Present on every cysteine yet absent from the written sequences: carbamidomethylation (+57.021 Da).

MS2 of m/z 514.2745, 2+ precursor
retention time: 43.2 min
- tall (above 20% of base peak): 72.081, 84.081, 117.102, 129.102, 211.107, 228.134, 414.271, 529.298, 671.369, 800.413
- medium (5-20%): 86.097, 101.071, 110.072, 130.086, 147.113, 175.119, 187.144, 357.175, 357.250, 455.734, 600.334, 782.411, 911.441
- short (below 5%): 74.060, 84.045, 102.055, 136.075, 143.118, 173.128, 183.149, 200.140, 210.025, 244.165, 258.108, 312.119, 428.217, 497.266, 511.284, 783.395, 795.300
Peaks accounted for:
y1 +K 147.113
y3 +PL 357.250
y4 +G 414.271
y5 +N[+0.9840] 529.298
y6 +A 600.334
y7 +A 671.369
y8 +E 800.413
b2 +VQ 228.134
b3 +E 357.175
b4 +A 428.217
y1-18 129.102
y1-17 130.086
y8-18 782.411
y8-17 783.395
y9-17 911.441
y9-18^2 455.734
b2-17 211.107
a2 200.140
internal QE 258.108
imm(V) 72.081
imm(E-18) 84.045
imm(K-17) 84.081
imm(L/I) 86.097
imm(Q) 101.071
imm(E) 102.055
Candidate peptides: {"VQEAAN[+0.9840]GPLK": "99%"}
Modifications: deamidation on N6 | Elemental formula: C44H74N12O16 | Calculated mass: 1026.5346 Da | Precursor mass error: -0.1 ppm | Explained intensity: 82% | Bonds covered: 7 of 9 | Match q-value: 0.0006 | Protein: Glyceraldehyde-3-phosphate dehydrogenase 2 (Gapdh2, P07487) | Position in protein: 259-268 | Species: Drosophila melanogaster | Precursor neutral mass: 1026.534 Da

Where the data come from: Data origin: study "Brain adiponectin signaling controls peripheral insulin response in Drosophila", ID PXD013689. The biological material was derived from Drosophila melanogaster. The sample: material: whole larvae lysate; extract: anti-Myc immunoprecipitation. Proteins were subjected to digestion with trypsin. Recorded on Q Exactive.